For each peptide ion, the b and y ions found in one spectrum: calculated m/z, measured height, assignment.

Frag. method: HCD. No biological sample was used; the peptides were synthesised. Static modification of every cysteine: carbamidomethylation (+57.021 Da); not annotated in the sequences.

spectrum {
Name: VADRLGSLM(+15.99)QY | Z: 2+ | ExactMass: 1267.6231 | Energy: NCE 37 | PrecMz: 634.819
         质荷比         相对强度           归属
     171.113          118         b(2)
     182.081          352         y(1)
     286.140           34         b(3)
     310.140           86         y(2)
     350.193           21       b(7)++
     406.735           25       b(8)++
     442.241          320         b(4)
     457.175           77         y(3)
     480.253           17       b(9)++
     555.325           66         b(5)
     585.285           19      y(10)++
     612.346          143         b(6)
     699.378          713         b(7)
     812.462          999         b(8)
     959.498          341         b(9)
    1087.556           44        b(10)
    1098.525           40         y(9)
    1169.562           17        y(10)
}

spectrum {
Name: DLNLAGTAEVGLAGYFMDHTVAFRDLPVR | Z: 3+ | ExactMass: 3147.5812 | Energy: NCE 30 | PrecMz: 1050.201
         质荷比         相对强度           归属
     175.119          196         y(1)
     229.118          366         b(2)
     343.161          908         b(3)
     371.240           80         y(3)
     456.245          315         b(4)
     484.324          473         y(4)
     527.282          166         b(5)
     584.304           41         b(6)
     599.351           34         y(5)
     655.870          651      y(11)++
     778.904           26      y(13)++
     852.438           31      y(14)++
     885.431           44         b(9)
     933.970           80      y(15)++
     962.480          351      y(16)++
     997.999          265      y(17)++
    1041.521           86        b(11)
    1054.541          138      y(18)++
    1083.052          799      y(19)++
    1132.586          418      y(20)++
    1154.605           33        b(12)
    1197.107          308      y(21)++
    1232.626          465      y(22)++
    1283.150          190      y(23)++
    1310.733          265        y(11)
    1311.660          999      y(24)++
    1347.179          655      y(25)++
    1403.721           91      y(26)++
}

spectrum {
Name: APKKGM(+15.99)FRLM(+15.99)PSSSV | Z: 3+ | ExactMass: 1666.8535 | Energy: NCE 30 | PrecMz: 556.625
         质荷比         相对强度           归属
     118.086          999         y(1)
     169.097          150         b(2)
     205.118          944         y(2)
     297.192          132         b(3)
     476.235          146         y(5)
     596.820          714      b(10)++
     688.862          610      b(12)++
     732.379          961      b(13)++
     775.895          736      b(14)++
}

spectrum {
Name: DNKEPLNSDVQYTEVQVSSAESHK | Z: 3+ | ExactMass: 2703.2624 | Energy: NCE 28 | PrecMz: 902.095
         质荷比         相对强度           归属
     147.113           81         y(1)
     230.077           86         b(2)
     284.172          107         y(2)
     358.172          205         b(3)
     371.204          170         y(3)
     486.741           62       y(9)++
     487.215          687         b(4)
     500.246          100         y(4)
     507.230           81       b(9)++
     536.275           71      y(10)++
     556.765           51      b(10)++
     571.283          101         y(5)
     620.794          112      b(11)++
     651.320           82      y(12)++
     658.315          255         y(6)
     697.352          106         b(6)
     702.326          129      b(12)++
     732.852           81      y(13)++
     745.348          999         y(7)
     752.849          116      b(13)++
     811.394           79         b(7)
     817.371          156      b(14)++
     844.416          751         y(8)
     846.415           58      y(15)++
     866.905          113      b(15)++
     930.934           96      b(16)++
     972.474          641         y(9)
     980.468           68      b(17)++
    1004.466           70      y(18)++
    1013.453          219         b(9)
    1071.543          396        y(10)
    1109.535          579      y(20)++
    1112.522          139        b(10)
    1174.056          109      y(21)++
    1200.585          233        y(11)
    1240.580           92        b(11)
    1301.633          151        y(12)
    1464.697           75        y(13)
}

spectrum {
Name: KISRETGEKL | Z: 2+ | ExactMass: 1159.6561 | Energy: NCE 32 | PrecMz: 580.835
         质荷比         相对强度           归属
     242.186           42         b(2)
     260.197          281         y(2)
     451.241          154       b(8)++
     515.288          753       b(9)++
     516.788           80       y(9)++
     901.474          999         b(8)
     919.484          420         y(8)
    1029.569           67         b(9)
    1032.568          179         y(9)
}